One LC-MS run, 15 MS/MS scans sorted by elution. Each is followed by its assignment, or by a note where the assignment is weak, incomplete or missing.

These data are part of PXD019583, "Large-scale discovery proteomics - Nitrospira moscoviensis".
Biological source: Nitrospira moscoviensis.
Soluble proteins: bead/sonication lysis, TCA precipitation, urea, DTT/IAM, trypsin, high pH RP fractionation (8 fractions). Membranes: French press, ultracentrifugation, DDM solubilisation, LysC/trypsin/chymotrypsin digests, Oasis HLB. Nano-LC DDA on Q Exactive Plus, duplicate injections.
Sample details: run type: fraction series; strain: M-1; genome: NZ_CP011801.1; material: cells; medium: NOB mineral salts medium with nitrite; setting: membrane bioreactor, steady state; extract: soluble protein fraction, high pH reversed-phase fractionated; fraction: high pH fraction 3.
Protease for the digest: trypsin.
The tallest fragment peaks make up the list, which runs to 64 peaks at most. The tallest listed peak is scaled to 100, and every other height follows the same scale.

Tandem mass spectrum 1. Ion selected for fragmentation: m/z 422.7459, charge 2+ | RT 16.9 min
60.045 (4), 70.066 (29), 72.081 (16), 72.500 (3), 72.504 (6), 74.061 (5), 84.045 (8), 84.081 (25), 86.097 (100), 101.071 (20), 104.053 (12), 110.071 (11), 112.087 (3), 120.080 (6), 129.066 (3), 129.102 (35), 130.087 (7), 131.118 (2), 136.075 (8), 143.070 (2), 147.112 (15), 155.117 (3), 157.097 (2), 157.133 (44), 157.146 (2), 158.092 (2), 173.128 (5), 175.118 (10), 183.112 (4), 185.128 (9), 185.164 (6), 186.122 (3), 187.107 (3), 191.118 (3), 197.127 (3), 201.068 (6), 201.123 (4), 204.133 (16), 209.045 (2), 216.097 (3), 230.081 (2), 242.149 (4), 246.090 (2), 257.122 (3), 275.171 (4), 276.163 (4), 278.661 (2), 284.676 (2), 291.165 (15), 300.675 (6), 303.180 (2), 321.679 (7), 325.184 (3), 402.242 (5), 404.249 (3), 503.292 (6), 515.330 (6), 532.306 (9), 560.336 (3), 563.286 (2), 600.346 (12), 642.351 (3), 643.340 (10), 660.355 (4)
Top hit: ALQGALSGK
Probability correct: 0.99
Chemical formula: C36H65N11O12
Monoisotopic mass: 843.4814 Da
Matched intensity: 63%
Protein: Large ribosomal subunit protein uL4 (rplD, A0A0K2G9L7)
Species: Nitrospira moscoviensis
Peptide ends: one end was not made by the enzyme
Order taken from the database: A1-L2, G4-A5
Ion assignments: 60.045 -> imm(S), 84.045 -> imm(Q-NH3), 84.081 -> imm(K-NH3), 86.097 -> imm(L/I), 101.071 -> imm(Q), 129.066 -> int(GA), 129.102 -> y1-H2O, 130.087 -> y1-NH3, 147.112 -> y1, 157.133 -> a2, 173.128 -> int(LS-CO), 183.112 -> int(LS-H2O), 185.128 -> b2, 186.122 -> y2-H2O, 187.107 -> y2-NH3, 201.123 -> int(LS), 204.133 -> y2, 242.149 -> int(LQ), 257.122 -> int(QGA), 291.165 -> y3, 321.679 -> y7-H2O 2+, 404.249 -> y4, 532.306 -> y6, 642.351 -> y7-H2O, 643.340 -> y7-NH3

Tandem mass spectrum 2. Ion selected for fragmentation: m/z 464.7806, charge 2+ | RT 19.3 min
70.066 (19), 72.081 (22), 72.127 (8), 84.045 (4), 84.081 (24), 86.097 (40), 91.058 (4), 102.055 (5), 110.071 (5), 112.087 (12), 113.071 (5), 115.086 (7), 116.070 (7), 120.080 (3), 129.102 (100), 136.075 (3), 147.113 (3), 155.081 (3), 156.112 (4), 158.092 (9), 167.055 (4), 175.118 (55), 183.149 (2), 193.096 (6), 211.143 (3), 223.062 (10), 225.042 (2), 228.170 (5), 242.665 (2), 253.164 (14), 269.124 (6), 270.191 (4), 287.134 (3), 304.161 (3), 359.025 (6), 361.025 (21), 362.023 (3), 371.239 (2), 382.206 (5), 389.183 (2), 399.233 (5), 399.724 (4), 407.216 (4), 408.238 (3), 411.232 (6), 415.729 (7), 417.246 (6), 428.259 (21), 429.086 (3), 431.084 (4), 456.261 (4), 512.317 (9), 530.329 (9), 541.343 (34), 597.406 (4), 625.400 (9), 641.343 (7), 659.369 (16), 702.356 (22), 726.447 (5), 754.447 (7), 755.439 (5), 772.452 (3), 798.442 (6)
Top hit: LREIIER
Probability correct: 0.90
Chemical formula: C40H73N13O12
Monoisotopic mass: 927.5502 Da
Matched intensity: 37%
Order taken from the database: none
Ion assignments: 84.045 -> imm(E-H2O), 86.097 -> imm(L/I), 102.055 -> imm(E), 112.087 -> imm(R-NH3), 158.092 -> y1-NH3, 175.118 -> y1, 253.164 -> b2-NH3, 270.191 -> b2, 287.134 -> y2-NH3, 304.161 -> y2, 371.239 -> a3, 382.206 -> b3-NH3, 399.233 -> b3, 399.724 -> y6-NH3 2+, 408.238 -> y6 2+, 417.246 -> y3, 512.317 -> b4, 530.329 -> y4, 597.406 -> a5, 625.400 -> b5, 659.369 -> y5, 726.447 -> a6, 754.447 -> b6, 798.442 -> y6-NH3

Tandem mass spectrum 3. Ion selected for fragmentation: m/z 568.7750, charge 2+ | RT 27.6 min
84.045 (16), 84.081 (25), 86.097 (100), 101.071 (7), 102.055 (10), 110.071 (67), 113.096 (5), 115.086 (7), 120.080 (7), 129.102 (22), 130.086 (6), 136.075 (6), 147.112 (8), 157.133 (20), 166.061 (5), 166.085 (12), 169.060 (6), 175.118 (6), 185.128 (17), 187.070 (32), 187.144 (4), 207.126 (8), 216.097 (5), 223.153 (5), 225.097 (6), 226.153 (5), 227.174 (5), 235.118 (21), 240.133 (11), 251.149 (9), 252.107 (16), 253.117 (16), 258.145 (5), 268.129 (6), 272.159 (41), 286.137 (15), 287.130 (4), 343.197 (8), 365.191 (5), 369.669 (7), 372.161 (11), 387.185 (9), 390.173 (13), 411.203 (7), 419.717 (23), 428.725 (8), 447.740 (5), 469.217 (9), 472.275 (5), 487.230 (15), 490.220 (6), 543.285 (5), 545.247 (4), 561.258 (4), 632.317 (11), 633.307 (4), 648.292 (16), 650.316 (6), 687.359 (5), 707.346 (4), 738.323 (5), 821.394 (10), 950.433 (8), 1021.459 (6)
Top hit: EGVLHNPHSF
Probability correct: 0.99
Chemical formula: C51H73N15O15
Monoisotopic mass: 1135.5411 Da
Matched intensity: 55%
Protein: Rhamnogalacturonan lyase domain-containing protein (NITMOv2_3655, A0A0K2GHF5)
Species: Nitrospira moscoviensis
Peptide ends: one end was not made by the enzyme
Order taken from the database: E1-G2, H5-N6
Ion assignments: 84.045 -> imm(E-H2O), 86.097 -> imm(L/I), 102.055 -> a1, 110.071 -> imm(H), 120.080 -> imm(F), 166.085 -> y1, 169.060 -> b2-H2O, 187.070 -> b2, 223.153 -> int(LH-CO), 225.097 -> int(HS), 235.118 -> int(PH), 251.149 -> int(LH), 252.107 -> int(HN), 253.117 -> y2, 258.145 -> a3, 268.129 -> b3-H2O, 286.137 -> b3, 365.191 -> b7-H2O 2+, 369.669 -> y6 2+, 372.161 -> y3-H2O, 390.173 -> y3, 469.217 -> y4-H2O, 487.230 -> y4, 632.317 -> b6-H2O, 633.307 -> b6-NH3, 650.316 -> b6, 738.323 -> y6

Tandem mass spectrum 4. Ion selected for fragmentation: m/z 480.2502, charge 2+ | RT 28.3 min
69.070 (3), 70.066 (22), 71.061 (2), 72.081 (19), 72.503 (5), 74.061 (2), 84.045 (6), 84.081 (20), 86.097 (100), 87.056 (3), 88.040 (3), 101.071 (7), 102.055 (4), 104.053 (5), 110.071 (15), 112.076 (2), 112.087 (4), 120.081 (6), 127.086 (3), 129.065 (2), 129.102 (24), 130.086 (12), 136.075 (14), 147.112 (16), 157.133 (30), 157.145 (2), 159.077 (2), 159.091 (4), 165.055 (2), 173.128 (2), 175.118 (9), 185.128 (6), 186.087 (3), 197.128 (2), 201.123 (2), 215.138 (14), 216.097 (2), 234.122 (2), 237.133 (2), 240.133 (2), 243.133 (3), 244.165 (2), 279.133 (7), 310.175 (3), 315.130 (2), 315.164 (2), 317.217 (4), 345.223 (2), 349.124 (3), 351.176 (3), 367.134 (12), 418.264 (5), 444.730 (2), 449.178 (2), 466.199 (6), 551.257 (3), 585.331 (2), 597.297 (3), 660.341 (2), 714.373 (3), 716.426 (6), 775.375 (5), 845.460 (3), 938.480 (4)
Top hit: ALDNHVYK
Probability correct: 0.85
Also possible: anything else (confidence 0.15)
Chemical formula: C43H66N12O13
Monoisotopic mass: 958.4872 Da
Matched intensity: 64%
Protein: Uncharacterized protein (NITMOv2_3612, A0A0K2GGP3)
Species: Nitrospira moscoviensis
Peptide ends: one end was not made by the enzyme
Order taken from the database: N4-H5
Ion assignments: 72.081 -> imm(V), 84.081 -> imm(K-NH3), 86.097 -> imm(L/I), 87.056 -> imm(N), 88.040 -> imm(D), 110.071 -> imm(H), 129.102 -> y1-H2O, 130.086 -> y1-NH3, 136.075 -> imm(Y), 147.112 -> y1, 157.133 -> a2, 185.128 -> b2, 237.133 -> int(HV), 310.175 -> y2, 351.176 -> int(NHV), 367.134 -> int(DNH), 444.730 -> y7 2+, 466.199 -> int(DNHV), 551.257 -> b5, 660.341 -> y5, 775.375 -> y6

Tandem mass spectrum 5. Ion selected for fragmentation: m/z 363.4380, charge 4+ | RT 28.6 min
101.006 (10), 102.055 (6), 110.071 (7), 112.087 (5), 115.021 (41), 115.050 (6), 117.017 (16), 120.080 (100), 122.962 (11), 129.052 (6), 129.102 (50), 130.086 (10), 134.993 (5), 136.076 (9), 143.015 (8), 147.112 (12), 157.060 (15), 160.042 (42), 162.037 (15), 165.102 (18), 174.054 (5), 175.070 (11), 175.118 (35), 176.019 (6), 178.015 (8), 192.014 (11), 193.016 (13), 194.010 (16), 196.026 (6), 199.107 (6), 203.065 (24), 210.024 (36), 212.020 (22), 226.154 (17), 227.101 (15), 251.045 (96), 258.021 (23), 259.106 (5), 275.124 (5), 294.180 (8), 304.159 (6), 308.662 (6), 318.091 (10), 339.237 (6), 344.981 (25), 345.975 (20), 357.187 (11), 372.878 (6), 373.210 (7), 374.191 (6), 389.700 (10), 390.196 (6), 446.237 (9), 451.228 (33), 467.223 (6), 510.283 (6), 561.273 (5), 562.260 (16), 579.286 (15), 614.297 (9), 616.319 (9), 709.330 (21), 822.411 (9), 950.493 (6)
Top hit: VHHLEPEVGGTFK selected as M+1
Probability correct: 0.30
Also possible: anything else (confidence 0.70)
Ion assignments: 102.055 -> imm(E), 110.071 -> imm(H), 120.080 -> imm(F), 129.102 -> y1-H2O, 130.086 -> y1-NH3, 147.112 -> y1, 294.180 -> y2, 304.159 -> y11 4+, 308.662 -> b5 2+, 357.187 -> b6 2+, 374.191 -> b3, 616.319 -> b5

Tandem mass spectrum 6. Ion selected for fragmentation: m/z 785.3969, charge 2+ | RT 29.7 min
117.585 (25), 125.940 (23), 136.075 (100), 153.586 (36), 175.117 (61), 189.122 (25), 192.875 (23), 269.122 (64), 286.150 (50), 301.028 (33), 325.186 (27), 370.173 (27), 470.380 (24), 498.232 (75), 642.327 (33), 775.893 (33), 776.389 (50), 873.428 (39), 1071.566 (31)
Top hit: ERPDVVHGSGNVFR selected as M+1
Probability correct: 0.85
Also possible: anything else (confidence 0.15)
Chemical formula: C67H105N23O21
Monoisotopic mass: 1567.7855 Da
Matched intensity: 56%
Protein: HigA2-like helix-turn-helix domain-containing protein (NITMOv2_1662, A0A0K2GB38)
Species: Nitrospira moscoviensis
Order taken from the database: E1-R2, P3-D4, H7-F13
Ion assignments: 175.117 -> y1, 269.122 -> b2-NH3, 286.150 -> b2, 498.232 -> b4, 642.327 -> y12 2+, 775.893 -> precursor-H2O 2+, 776.389 -> precursor-NH3 2+, 873.428 -> y8, 1071.566 -> y10

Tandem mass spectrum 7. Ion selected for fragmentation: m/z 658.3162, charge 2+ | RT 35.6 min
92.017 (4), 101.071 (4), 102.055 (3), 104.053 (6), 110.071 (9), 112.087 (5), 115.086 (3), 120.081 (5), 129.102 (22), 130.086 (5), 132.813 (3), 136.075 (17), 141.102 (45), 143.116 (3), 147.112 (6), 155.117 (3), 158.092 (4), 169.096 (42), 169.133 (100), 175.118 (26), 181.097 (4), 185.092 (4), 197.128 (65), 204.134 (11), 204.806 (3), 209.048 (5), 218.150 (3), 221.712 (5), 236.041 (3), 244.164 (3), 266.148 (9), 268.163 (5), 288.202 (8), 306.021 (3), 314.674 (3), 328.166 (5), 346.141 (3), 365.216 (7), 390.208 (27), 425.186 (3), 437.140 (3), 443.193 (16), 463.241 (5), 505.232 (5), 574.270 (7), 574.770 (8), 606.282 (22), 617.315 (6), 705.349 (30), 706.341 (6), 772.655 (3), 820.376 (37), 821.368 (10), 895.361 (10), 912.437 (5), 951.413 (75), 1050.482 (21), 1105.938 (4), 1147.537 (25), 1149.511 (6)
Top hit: PAPVMDVTDQSR
Probability correct: 0.99
Chemical formula: C54H90N16O20S
Monoisotopic mass: 1314.6238 Da
Matched intensity: 75%
Protein: HTH HARE-type domain-containing protein (NITMOv2_0042, A0A0K2G697)
Species: Nitrospira moscoviensis
Order taken from the database: P1-A2, Q10-S11
Ion assignments: 101.071 -> imm(Q), 104.053 -> imm(M), 112.087 -> imm(R-NH3), 141.102 -> a2, 158.092 -> y1-NH3, 169.096 -> b2, 169.133 -> int(PV-CO), 175.118 -> y1, 197.128 -> int(PV), 266.148 -> b3, 268.163 -> int(APV), 328.166 -> int(PVM), 346.141 -> int(VMD), 365.216 -> b4, 390.208 -> y3, 443.193 -> int(PVMD), 505.232 -> y4, 574.270 -> y10 2+, 574.770 -> y10 2+ iso1, 606.282 -> y5, 705.349 -> y6, 820.376 -> y7, 951.413 -> y8, 1050.482 -> y9, 1147.537 -> y10

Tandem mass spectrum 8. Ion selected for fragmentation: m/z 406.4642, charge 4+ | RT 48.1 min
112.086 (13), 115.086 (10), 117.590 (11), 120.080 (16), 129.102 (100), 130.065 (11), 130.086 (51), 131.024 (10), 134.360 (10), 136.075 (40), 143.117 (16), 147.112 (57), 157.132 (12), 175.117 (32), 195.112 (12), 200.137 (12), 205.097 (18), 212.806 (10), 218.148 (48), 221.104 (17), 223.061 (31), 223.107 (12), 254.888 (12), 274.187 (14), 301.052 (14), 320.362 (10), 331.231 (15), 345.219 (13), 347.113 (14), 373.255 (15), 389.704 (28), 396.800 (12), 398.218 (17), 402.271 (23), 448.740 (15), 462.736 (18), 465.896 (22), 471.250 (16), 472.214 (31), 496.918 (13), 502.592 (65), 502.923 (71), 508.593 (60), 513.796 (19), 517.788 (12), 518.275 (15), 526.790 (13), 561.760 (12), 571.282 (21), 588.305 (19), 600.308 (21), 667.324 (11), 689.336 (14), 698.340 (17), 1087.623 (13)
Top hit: VAREDKEILEALAK with a calcium ion in place of two protons (+37.947 Da); the site is not settled
Probability correct: 0.90
Protein: Peroxiredoxin (bcp2, A0A0K2GIB3)
Species: Nitrospira moscoviensis
Ion assignments: 112.086 -> imm(R-NH3), 129.102 -> y1-H2O, 130.086 -> y1-NH3, 143.117 -> a2, 147.112 -> y1, 200.137 -> y2-H2O, 218.148 -> y2, 331.231 -> y3, 389.704 -> y7-NH3 2+, 398.218 -> y7 2+, 402.271 -> y4, 462.736 -> y8 2+, 471.250 -> b8 2+, 472.214 -> int(ARED), 508.593 -> y13 3+, 517.788 -> y9-H2O 2+, 518.275 -> y9-NH3 2+, 526.790 -> y9 2+, 571.282 -> b5

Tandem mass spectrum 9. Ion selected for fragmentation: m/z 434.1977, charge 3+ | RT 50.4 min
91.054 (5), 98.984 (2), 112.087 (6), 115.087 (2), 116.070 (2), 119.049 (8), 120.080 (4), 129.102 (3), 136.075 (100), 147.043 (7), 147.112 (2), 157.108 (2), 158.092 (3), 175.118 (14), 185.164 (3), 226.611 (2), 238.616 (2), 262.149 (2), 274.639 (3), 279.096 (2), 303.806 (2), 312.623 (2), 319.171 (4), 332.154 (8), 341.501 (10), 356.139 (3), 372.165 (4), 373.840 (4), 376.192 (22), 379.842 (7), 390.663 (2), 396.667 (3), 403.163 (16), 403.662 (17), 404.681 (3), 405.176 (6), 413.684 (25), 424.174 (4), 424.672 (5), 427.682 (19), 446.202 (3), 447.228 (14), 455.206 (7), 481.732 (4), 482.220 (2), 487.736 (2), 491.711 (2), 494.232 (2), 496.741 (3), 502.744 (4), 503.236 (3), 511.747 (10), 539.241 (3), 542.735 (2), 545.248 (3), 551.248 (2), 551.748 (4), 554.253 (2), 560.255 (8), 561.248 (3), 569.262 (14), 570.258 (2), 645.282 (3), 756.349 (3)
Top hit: YDLVVPEAGGSR, carrying a calcium ion in place of two protons (+37.947 Da) at an undetermined site
Probability correct: 0.90
Protein: Plastocyanin-like domain-containing protein (NITMOv2_3660, A0A0K2GHG0)
Species: Nitrospira moscoviensis
Ion assignments: 112.087 -> imm(R-NH3), 136.075 -> imm(Y), 157.108 -> y1-H2O, 158.092 -> y1-NH3, 175.118 -> y1, 262.149 -> y2, 279.096 -> b2, 303.806 -> y9 3+, 319.171 -> y3, 341.501 -> y10 3+, 356.139 -> y7 2+, 376.192 -> y4, 379.842 -> y11 3+, 396.667 -> y8-H2O 2+, 446.202 -> y9-H2O 2+, 447.228 -> y5, 455.206 -> y9 2+, 502.744 -> y10-H2O 2+, 503.236 -> y10-NH3 2+, 511.747 -> y10 2+, 560.255 -> y11-H2O 2+, 569.262 -> y11 2+

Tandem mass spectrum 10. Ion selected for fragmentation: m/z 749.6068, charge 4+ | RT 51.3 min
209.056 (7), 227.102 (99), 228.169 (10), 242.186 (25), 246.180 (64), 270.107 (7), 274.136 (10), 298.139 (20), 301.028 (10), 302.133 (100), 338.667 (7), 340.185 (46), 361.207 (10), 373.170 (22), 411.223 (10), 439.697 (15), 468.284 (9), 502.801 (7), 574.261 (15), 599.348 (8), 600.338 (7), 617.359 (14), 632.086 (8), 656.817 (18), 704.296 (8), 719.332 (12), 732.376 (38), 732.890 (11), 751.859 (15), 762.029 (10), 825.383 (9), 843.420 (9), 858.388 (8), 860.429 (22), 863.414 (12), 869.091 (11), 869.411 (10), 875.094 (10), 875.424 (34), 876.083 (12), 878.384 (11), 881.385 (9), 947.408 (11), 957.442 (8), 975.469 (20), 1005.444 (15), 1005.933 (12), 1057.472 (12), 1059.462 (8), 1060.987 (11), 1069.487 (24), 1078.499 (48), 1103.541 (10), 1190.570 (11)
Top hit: SDVAPEIKPGDTAPDFTLKDQDQKDVK and a calcium ion in place of two protons (+37.947 Da), position not fixed by the fragments
Probability correct: 0.40
Also possible: anything else (confidence 0.60)
Ion assignments: 228.169 -> y2-H2O, 246.180 -> y2, 270.107 -> int(PGD), 274.136 -> a3, 302.133 -> b3, 361.207 -> y3, 373.170 -> b4, 439.697 -> b8 2+, 599.348 -> y5-H2O, 600.338 -> y5-NH3, 617.359 -> y5, 732.376 -> y6, 732.890 -> y12 2+, 843.420 -> y7-NH3, 875.094 -> y23 3+, 878.384 -> b8, 881.385 -> b17-H2O 2+, 957.442 -> b9-H2O, 975.469 -> y8

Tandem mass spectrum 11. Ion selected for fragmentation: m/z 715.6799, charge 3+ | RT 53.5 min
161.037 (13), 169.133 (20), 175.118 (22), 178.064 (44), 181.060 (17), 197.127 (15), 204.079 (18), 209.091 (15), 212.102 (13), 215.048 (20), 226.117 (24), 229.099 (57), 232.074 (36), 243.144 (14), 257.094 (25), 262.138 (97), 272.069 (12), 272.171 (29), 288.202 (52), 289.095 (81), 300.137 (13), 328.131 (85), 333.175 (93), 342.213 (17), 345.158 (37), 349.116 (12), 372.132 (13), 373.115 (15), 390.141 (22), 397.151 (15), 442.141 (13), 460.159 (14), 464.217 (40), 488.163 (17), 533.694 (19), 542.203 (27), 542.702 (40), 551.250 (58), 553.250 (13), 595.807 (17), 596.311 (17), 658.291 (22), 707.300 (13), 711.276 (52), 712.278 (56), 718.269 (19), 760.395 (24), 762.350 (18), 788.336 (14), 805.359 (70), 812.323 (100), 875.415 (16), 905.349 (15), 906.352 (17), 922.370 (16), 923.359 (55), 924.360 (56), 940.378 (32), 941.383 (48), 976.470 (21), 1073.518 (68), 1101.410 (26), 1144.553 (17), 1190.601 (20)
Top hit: (carb)-HKEGYFPVAPTDTQQDIR
Probability correct: 0.70
Also possible: anything else (confidence 0.30)
Ion assignments: 175.118 -> y1, 288.202 -> y2, 658.291 -> b5, 760.395 -> y6, 788.336 -> b6-NH3, 805.359 -> b6, 875.415 -> y7, 976.470 -> y8, 1073.518 -> y9, 1144.553 -> y10

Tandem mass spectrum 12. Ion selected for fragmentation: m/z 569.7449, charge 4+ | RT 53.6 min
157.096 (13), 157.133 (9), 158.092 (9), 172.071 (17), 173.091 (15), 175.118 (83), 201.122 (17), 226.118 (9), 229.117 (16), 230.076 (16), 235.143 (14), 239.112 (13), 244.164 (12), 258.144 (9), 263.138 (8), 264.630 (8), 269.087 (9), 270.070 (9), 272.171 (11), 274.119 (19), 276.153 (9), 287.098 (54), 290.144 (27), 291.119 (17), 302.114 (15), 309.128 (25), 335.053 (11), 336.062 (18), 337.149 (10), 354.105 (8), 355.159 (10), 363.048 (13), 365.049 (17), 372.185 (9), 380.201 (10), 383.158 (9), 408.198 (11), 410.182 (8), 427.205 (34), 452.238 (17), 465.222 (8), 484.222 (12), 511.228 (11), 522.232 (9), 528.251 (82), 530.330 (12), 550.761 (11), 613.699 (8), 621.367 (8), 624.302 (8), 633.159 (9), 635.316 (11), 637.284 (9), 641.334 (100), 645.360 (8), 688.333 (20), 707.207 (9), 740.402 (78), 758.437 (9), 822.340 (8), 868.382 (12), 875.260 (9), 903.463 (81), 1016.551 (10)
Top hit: GNHVGDGQGVGNDIYVITHDR plus an iron(III) ion in place of three protons (+52.911 Da), site not determined
Probability correct: 0.90
Protein: Putative ferredoxin-like protein YfhL (yfhL, A0A0K2GAZ5)
Species: Nitrospira moscoviensis
Ion assignments: 157.096 -> int(VG), 158.092 -> y1-NH3, 172.071 -> b2, 175.118 -> y1, 201.122 -> int(DI-CO), 229.117 -> int(DI), 230.076 -> int(ND), 235.143 -> int(YV-CO), 239.112 -> int(TH), 263.138 -> int(YV), 264.630 -> y4 2+, 287.098 -> int(GND), 290.144 -> y2, 291.119 -> b3-H2O, 309.128 -> b3, 380.201 -> a4, 408.198 -> b4, 410.182 -> y3-NH3, 427.205 -> y3, 452.238 -> y7 2+, 465.222 -> b5, 511.228 -> y4-NH3, 528.251 -> y4, 624.302 -> y5-NH3, 633.159 -> b6, 641.334 -> y5, 740.402 -> y6, 875.260 -> b9, 903.463 -> y7, 1016.551 -> y8

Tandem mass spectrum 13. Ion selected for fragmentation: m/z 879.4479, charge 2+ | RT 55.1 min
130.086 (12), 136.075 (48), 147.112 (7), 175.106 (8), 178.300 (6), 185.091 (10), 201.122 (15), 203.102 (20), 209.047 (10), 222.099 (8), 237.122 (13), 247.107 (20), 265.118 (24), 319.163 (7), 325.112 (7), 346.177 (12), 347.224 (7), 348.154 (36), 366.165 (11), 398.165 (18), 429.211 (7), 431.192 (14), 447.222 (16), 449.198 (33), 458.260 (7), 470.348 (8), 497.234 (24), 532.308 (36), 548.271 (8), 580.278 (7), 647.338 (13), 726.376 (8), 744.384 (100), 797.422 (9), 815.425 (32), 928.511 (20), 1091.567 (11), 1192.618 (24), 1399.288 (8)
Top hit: TTYTVTYIAPN(deam)GQVTK
Probability correct: 0.99
Chemical formula: C79H124N18O27
Monoisotopic mass: 1756.8883 Da
Matched intensity: 84%
Protein: 2Fe-2S ferredoxin (fdxB, A0A0K2GI98)
Species: Nitrospira moscoviensis
Order taken from the database: T4-V5, G12-Q13, V14-T15
Ion assignments: 130.086 -> y1-NH3, 136.075 -> imm(Y), 147.112 -> y1, 175.106 -> a2, 185.091 -> b2-H2O, 201.122 -> int(TV), 203.102 -> b2, 237.122 -> int(TY-CO), 247.107 -> int(TY-H2O), 265.118 -> int(TY), 347.224 -> y3, 348.154 -> b3-H2O, 366.165 -> b3, 398.165 -> int(PN(deam)GQ), 449.198 -> b4-H2O, 458.260 -> y4-NH3, 497.234 -> int(PN(deam)GQV), 532.308 -> y5, 548.271 -> b5-H2O, 647.338 -> y6, 726.376 -> y7-H2O, 744.384 -> y7, 797.422 -> y8-H2O, 815.425 -> y8, 928.511 -> y9, 1091.567 -> y10, 1192.618 -> y11

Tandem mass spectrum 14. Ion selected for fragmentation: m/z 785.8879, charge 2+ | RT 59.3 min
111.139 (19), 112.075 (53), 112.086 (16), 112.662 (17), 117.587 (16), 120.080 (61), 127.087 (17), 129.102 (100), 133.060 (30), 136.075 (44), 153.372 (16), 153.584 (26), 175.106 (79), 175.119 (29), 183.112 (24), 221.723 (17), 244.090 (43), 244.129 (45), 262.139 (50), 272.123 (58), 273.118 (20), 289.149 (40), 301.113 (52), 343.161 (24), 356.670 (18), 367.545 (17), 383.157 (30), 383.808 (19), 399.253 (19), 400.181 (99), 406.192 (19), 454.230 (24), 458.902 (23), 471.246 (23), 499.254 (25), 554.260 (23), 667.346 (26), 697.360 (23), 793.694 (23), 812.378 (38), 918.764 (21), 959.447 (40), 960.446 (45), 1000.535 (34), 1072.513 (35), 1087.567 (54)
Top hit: VGDQVLFDKYSGSK(fo)
Probability correct: 0.80
Also possible: VGDQVLFDKYSGS(fo)K (confidence 0.10); anything else (confidence 0.10)
Protein: Co-chaperonin GroES (groS, A0A0K2GAU8)
Species: Nitrospira moscoviensis
Ion assignments, assuming the first: 120.080 -> imm(F), 129.102 -> a2, 136.075 -> imm(Y), 175.106 -> y1, 244.090 -> int(DQ), 244.129 -> a3, 262.139 -> y2, 272.123 -> b3, 301.113 -> int(GDQ), 343.161 -> int(DQV), 383.157 -> b4-NH3, 400.181 -> b4, 406.192 -> y4, 499.254 -> b5, 554.260 -> int(FDKY), 697.360 -> y6, 812.378 -> y7, 959.447 -> y8, 960.446 -> y8 iso1, 1072.513 -> y9

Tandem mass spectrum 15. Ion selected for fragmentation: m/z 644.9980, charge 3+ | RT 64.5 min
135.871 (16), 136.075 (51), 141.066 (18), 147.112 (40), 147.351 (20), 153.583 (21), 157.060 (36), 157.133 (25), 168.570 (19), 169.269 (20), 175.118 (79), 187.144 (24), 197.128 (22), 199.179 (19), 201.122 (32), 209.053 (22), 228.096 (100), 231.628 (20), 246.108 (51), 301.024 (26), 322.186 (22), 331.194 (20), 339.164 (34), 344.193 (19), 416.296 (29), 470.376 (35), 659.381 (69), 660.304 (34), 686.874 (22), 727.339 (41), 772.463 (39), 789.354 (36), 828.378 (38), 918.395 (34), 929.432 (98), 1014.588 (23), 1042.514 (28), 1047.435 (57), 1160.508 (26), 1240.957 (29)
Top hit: RLSGMDEEELLQDLKR selected as M+1
Probability correct: 0.99
Chemical formula: C80H138N24O29S
Monoisotopic mass: 1930.9782 Da
Matched intensity: 31%
Protein: Putative polysaccharide biosynthesis protein EpsC (epsC, A0A0K2GFY8)
Species: Nitrospira moscoviensis
Order taken from the database: R1-D6, Q12-D13, L14-K15
Ion assignments: 175.118 -> y1, 416.296 -> y3, 659.381 -> y5, 660.304 -> b6, 772.463 -> y6, 789.354 -> b7, 918.395 -> b8, 1014.588 -> y8, 1047.435 -> b9, 1160.508 -> b10